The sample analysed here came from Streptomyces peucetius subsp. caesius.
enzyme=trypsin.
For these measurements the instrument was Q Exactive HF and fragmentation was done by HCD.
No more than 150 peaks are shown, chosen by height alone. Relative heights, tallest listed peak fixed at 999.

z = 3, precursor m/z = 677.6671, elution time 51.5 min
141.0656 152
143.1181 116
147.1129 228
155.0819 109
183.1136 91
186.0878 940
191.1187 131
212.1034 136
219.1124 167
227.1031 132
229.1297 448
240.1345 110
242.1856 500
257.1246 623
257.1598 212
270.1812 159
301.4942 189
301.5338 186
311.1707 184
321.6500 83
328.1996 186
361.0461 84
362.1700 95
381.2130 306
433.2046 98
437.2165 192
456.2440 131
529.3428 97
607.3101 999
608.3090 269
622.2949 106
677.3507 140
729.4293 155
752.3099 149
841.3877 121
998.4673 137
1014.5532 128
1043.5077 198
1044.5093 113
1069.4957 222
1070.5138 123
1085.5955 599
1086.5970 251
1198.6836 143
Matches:
1. AGGAVAFVDAEHALDPEYAK (confidence 90%)
Monoisotopic mass: 2029.9745 Da | Backbone bonds with an ion: 7 of 19 | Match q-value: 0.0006 | Protein: Protein RecA (recA, A0ABY6IDK2) | Species: Streptomyces peucetius | Neutral mass: 2029.979 Da | Residues whose order the peaks leave open: A1-G3, V5-D9, A10-E11, H12-D15, P16-E17, Y18-A19
Matched peaks:
- y1, 147.1129
- b3, 186.0878
- a4, 229.1297
- b4, 257.1246
- internal-FVD, 362.1700
- y3, 381.2130
- internal-HALD, 437.2165
- y5, 607.3101
- y5 M+1, 608.3090
- y11++, 622.2949
- y9, 1043.5077
- y9 M+1, 1044.5093